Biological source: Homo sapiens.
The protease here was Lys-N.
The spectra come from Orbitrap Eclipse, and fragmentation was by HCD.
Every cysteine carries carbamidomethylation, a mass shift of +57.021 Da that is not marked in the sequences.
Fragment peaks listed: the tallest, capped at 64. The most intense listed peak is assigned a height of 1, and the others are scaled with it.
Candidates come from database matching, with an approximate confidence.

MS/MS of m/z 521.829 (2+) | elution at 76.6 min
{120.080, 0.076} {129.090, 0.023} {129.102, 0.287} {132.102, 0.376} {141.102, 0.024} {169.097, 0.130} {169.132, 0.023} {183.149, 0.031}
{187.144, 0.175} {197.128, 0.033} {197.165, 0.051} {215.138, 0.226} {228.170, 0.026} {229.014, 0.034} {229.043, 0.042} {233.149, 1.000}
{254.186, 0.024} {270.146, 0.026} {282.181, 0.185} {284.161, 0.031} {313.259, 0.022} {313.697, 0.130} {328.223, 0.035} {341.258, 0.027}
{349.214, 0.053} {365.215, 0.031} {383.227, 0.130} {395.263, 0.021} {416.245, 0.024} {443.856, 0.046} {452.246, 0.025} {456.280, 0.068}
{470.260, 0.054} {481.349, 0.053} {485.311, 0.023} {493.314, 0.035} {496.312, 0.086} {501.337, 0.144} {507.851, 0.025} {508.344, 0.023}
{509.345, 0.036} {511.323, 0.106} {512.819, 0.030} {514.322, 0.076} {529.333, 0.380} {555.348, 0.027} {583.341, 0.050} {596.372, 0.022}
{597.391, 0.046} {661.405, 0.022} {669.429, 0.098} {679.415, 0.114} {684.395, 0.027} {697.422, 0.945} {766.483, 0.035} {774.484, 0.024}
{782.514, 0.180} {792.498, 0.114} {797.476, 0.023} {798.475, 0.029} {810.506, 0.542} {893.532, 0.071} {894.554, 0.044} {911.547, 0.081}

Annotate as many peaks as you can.
233.149 = y2, 697.422 = b7, 810.506 = b8, 529.333 = b5, 132.102 = y1, 215.138 = y2-H2O, 282.181 = LPA internal, 782.514 = a8, 501.337 = a5, 313.697 = b6 2+, 383.227 = TLPA internal, 169.097 = PA internal, 679.415 = b7-H2O, 792.498 = b8-H2O, 511.323 = b5-H2O, 669.429 = a7, 496.312 = y5-H2O, 911.547 = b9, 514.322 = y5, 456.280 = b9 2+, 349.214 = b7 2+, 328.223 = y3-H2O, 512.819 = parent-H2O 2+, 228.170 = b2, 416.245 = b4, 141.102 = PA-CO internal, 797.476 = y8-H2O, 395.263 = LPAI internal

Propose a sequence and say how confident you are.
KVSTLPAITL
P(correct): 99%

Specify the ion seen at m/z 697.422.
m/z 697.422: b7, the first 7 residues (KVSTLPA), charge 1+.

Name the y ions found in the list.
y1, y2 and y5.

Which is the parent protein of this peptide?
Cathepsin D (CTSD, P07339), residues 331 to 340.

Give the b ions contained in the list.
b2, b4, b5, b6, b7, b8 and b9.